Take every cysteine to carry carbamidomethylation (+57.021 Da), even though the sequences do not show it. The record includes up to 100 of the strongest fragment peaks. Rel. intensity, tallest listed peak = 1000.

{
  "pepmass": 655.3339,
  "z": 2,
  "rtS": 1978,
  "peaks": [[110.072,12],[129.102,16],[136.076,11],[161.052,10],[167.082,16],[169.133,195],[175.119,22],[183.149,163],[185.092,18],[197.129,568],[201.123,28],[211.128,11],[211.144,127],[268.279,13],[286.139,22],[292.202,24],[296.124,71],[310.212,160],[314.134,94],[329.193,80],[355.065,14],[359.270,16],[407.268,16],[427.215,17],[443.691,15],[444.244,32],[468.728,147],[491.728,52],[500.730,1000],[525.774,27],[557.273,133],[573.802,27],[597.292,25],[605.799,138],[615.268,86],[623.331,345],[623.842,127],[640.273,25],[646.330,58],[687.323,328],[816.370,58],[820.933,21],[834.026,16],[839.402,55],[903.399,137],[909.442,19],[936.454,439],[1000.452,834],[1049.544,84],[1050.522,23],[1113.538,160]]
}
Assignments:
- 175.119: y1 +R
- 329.193: y3 +PG
- 687.323: y6 +PM(+15.99)N
- 816.370: y7 +E
- 903.399: y8 +S
- 1000.452: y9 +P
- 500.730: y9 2+
- 1113.538: y10 +L
- 557.273: y10 2+
- 605.799: y11 2+ +P
- 197.129: b2 +VP
- 310.212: b3 +L
- 407.268: b4 +P
- 623.331: y6-CH4SO
- 839.402: y8-CH4SO
- 443.691: y8-NH3 2+
- 936.454: y9-CH4SO
- 468.728: y9-CH4SO 2+
- 491.728: y9-H2O 2+
- 1049.544: y10-CH4SO
- 573.802: y11-CH4SO 2+
- 597.292: y11-NH3 2+
- 292.202: b3-H2O
- 169.133: a2
- 646.330: parent-H2O 2+
- 167.082: internal PS-H2O
- 183.149: internal PL-CO
- 185.092: internal PS
- 211.144: internal PL
- 296.124: internal PSE-H2O
- 314.134: internal PSE
Proposed sequence: VPLPSEPM(+15.99)NPGR [very strong]
PTMs: oxidation on M8; Formula: C56H92N16O18S; Error: +2.8 ppm; Explained intensity: 91%; Protein: UBX domain-containing protein 11 (UBXN11, Q5T124); Position in protein: 14-25; Observed mass: 1308.653 Da

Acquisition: The sample is from Homo sapiens. Digest: trypsin. Frag. method: HCD.